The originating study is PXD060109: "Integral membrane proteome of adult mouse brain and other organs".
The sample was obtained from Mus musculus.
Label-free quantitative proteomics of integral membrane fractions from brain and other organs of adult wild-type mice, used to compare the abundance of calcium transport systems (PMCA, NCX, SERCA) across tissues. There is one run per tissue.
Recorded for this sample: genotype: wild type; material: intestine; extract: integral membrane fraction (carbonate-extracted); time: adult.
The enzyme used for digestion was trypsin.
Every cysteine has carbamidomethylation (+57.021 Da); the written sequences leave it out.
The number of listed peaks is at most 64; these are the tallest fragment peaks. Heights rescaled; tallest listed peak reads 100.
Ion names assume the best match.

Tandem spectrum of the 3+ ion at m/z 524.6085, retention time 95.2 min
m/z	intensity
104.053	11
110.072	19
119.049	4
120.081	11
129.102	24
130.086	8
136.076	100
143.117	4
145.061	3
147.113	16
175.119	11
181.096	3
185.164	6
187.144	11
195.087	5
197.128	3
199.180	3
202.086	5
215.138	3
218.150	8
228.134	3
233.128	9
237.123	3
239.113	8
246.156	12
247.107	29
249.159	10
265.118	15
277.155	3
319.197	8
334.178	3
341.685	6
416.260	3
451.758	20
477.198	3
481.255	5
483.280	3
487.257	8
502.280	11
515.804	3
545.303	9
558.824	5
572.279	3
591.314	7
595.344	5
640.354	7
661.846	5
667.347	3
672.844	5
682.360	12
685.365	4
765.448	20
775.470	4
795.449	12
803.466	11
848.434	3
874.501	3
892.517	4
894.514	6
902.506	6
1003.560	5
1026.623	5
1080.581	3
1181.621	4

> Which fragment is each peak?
{"y1": 147.113, "y2": 218.150, "y3": 319.197, "y5": 595.344, "y7": 765.448, "y8": 902.506, "y8^2+": 451.758, "y9": 1003.560, "y9^2+": 502.280, "y10^2+": 558.824, "y11^2+": 640.354, "y1-H2O": 129.102, "y1-NH3": 130.086, "a2": 265.118, "internal-LT-CO": 187.144, "internal-HG": 195.087, "internal-LT-H2O": 197.128, "internal-LT": 215.138, "internal-TH": 239.113, "internal-YL-CO": 249.159, "internal-YL": 277.155, "internal-GLY": 334.178, "immonium H": 110.072, "immonium Y": 136.076}

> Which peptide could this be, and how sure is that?
- EYYLTHGLYLTAK: 99%

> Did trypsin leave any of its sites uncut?
Count: 0.

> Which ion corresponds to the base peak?
m/z 136.076, ion immonium Y, the immonium ion of tyrosine.

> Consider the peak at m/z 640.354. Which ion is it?
The peak at m/z 640.354 is the ion y11^2+, which here means the last 11 residues (YLTHGLYLTAK), charge 2+.